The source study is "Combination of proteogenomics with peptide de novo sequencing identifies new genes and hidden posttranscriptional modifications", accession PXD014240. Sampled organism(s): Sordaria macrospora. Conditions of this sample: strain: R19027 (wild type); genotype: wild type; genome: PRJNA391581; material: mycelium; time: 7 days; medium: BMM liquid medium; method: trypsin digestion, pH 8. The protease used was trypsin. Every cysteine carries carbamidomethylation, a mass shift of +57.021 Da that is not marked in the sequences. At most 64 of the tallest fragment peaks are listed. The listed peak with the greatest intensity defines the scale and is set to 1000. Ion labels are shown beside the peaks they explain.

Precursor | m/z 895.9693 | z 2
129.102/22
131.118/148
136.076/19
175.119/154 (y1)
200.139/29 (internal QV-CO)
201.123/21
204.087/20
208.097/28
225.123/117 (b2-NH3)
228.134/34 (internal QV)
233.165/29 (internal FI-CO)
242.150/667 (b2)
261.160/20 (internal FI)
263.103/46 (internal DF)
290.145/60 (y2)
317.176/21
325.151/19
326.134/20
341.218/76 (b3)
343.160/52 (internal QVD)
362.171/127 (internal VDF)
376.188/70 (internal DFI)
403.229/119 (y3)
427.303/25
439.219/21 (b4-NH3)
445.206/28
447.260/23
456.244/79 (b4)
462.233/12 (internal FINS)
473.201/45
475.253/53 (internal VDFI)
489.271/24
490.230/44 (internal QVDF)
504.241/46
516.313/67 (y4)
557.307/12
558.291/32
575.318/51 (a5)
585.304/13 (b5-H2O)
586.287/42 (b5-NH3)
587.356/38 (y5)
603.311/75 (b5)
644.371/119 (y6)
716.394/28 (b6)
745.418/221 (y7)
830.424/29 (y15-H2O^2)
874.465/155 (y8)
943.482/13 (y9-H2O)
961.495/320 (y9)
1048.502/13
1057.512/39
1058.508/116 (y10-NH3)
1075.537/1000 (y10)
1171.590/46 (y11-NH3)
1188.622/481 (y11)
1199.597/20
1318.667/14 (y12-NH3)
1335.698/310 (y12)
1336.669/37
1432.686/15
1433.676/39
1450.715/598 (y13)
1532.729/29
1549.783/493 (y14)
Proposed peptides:
  LQVDFINSETGAILDR, probability 0.99
PTMs: none
Theoretical neutral mass: 1789.9210 Da
Error: +1.7 ppm
Share of listed intensity explained: 89%
Backbone bonds with an ion: 14 of 15
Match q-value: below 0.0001
Protein's organism: Sordaria macrospora
Neutral mass: 1789.924 Da